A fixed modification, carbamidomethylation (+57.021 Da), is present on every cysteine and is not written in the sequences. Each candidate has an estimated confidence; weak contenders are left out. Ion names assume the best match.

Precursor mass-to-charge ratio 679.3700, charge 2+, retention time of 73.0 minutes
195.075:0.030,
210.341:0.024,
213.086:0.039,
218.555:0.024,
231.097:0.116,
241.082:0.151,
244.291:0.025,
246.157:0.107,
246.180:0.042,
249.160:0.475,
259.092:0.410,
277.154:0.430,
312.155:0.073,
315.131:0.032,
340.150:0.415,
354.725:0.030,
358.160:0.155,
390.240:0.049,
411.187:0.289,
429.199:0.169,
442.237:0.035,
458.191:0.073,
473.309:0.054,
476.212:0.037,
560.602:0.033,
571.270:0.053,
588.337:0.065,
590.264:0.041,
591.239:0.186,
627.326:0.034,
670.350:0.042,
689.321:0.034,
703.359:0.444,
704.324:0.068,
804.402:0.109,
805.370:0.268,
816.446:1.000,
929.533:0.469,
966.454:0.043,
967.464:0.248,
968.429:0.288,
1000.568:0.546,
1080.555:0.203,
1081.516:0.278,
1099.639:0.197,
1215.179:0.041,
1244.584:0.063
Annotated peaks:
y7	816.446
y9	1000.568
y8	929.533
y6	703.359
b3-18	340.150
b2	259.092
b4-18	411.187
y10	1099.639
b4	429.199
b3	358.160
b2-18	241.082
a2	231.097
internal LDDN	458.191
y5	588.337
y4	473.309
y2	246.180
Sequence: EEVAILDDNLVK, 0.99
Mods: none | Elemental formula: C59H100N14O22 | Calculated mass: 1356.7137 Da | Error: +8.7 ppm | Protein match: Sodium/iodide cotransporter (SLC5A5, Q92911) | Measured neutral mass: 1356.725 Da

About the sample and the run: Sampled organism(s): Homo sapiens. Microvesicles isolated from pooled cerebrospinal fluid; proteins separated by SDS-PAGE, gel lanes cut into bands and digested; LC-MS/MS on Q Exactive instruments. Conditions of this sample: material: cerebrospinal fluid microvesicles. Peptides were generated by digestion with trypsin. Dissociation method: HCD.